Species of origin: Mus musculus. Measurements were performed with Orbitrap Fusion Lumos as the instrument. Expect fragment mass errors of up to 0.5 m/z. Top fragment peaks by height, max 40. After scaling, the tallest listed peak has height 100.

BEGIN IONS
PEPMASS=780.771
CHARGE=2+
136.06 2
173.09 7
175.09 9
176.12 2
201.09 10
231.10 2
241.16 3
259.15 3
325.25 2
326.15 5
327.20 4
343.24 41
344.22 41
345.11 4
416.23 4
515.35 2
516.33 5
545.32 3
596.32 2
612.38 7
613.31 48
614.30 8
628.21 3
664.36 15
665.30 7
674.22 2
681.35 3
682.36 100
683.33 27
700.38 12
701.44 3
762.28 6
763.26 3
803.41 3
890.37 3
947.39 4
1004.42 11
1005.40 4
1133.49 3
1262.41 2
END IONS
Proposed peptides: no peptide assigned
Measured neutral mass: 1559.527 Da